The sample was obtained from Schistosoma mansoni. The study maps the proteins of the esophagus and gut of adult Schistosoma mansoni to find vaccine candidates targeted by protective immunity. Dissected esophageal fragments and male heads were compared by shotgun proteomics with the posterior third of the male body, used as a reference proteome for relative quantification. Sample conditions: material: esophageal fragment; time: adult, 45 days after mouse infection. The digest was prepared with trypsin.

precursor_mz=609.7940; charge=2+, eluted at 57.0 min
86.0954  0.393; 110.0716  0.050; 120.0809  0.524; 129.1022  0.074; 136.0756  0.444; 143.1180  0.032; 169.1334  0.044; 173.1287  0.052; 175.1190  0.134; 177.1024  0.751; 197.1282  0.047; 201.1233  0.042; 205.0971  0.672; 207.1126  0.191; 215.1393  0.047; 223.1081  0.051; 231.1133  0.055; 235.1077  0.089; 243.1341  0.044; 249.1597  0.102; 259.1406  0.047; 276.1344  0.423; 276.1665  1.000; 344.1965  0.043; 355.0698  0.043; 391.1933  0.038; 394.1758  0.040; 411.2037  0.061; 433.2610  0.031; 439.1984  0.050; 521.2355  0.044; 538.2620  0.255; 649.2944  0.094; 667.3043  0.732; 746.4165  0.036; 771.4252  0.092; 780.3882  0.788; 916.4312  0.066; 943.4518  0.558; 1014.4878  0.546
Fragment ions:
ion	m/z
y1 +R	175.1190
y2 +T	276.1665
y3 +D	391.1933
y4 +F	538.2620
y5 +E	667.3043
y6 +I	780.3882
y7 +Y	943.4518
y8 +A	1014.4878
b2 +GF	205.0971
b3 +A	276.1344
b4 +Y	439.1984
y2-17	259.1406
y4-17	521.2355
y5-18	649.2944
a2	177.1024
a4	411.2037
internal AY-28	207.1126
internal IE-28	215.1393
internal AY	235.1077
internal IE	243.1341
imm(L/I)	86.0954
imm(F)	120.0809
imm(Y)	136.0756
Best match: GFAYIEFDTR (confidence 99%)
Elemental formula: C57H79N13O17 | Calculated monoisotopic mass: 1217.5717 Da | Matched intensity: 90% | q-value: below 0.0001 | Neutral mass: 1217.573 Da | Residues whose order the peaks leave open: G1-F2